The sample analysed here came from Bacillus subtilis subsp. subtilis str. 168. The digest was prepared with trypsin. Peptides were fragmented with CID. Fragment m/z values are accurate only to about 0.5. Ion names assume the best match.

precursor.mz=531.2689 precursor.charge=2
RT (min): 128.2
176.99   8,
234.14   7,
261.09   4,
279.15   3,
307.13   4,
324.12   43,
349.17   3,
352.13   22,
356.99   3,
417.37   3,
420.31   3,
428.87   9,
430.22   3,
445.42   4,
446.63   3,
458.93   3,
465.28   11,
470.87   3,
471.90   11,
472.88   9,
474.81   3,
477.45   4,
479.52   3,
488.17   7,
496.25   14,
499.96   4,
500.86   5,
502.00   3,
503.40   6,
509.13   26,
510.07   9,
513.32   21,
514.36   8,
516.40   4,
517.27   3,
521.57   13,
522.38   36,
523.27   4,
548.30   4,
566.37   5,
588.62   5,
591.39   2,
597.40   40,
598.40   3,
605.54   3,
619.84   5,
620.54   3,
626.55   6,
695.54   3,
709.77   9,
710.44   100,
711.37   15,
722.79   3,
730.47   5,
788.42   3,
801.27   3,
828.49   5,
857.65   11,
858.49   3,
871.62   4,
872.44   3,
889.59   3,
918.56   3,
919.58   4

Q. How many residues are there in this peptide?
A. 8 residues long.

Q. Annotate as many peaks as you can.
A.
y(2)	234.14
y(3)	349.17
y(4)	496.25
y(5)	597.40
y(6)	710.44
y(7)	857.65
b(2)	352.13
b(3)	465.28
b(4)	566.37
b(6)	828.49
b(4)-H2O	548.30
b(5)-H2O	695.54
a(1)	176.99
a(2)	324.12
precursor-H2O^2	522.38
y(5) iso1	598.40
y(6) iso1	711.37
y(7) iso1	858.49

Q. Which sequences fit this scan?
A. [+57.0215]-FFLTFDSK
Conf.: good, 85%
Other candidates: none in contention

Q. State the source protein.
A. Cytochrome c oxidase subunit 2 (ctaC, P24011), residues 197 to 204.